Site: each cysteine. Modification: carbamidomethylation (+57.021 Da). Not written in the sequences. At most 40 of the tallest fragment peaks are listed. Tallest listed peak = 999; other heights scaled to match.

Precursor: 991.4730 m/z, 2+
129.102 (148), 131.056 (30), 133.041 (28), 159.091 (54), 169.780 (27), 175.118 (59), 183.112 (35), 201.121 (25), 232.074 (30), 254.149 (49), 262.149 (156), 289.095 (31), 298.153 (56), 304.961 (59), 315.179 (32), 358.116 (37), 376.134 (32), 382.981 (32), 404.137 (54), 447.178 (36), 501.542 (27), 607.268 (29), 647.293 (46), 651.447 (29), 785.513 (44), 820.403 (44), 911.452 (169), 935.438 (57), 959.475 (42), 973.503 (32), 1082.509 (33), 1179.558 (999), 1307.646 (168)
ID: LSACGWKPFTQVSEESR (99%)
PTMs: only the fixed ones | Elemental formula: C86H132N24O28S | Monoisotopic mass: 1980.9364 Da | Share of listed intensity explained: 67% | Bond coverage: 8 of 16 | Observed mass: 1980.931 Da | Order not shown by the fragments: L1-S2, A3-W6, T10-V12, S13-E15
Peaks accounted for:
immonium C(cam): 133.041
immonium W: 159.091
y1: 175.118
b2-H2O: 183.112
b2: 201.121
internal-AC: 232.074
b3-H2O: 254.149
y2: 262.149
internal-ACG: 289.095
internal-WK: 315.179
internal-CGW: 404.137
y5: 607.268
y8: 935.438
y9: 1082.509
y10: 1179.558
y11: 1307.646

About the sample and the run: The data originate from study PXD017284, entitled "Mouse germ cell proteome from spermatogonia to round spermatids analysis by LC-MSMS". The sample analysed here came from Mus musculus. The sample: material: male germ cells; fraction: fraction 4. Digestion: trypsin. MS instrument: Q Exactive HF | fragmentation: HCD.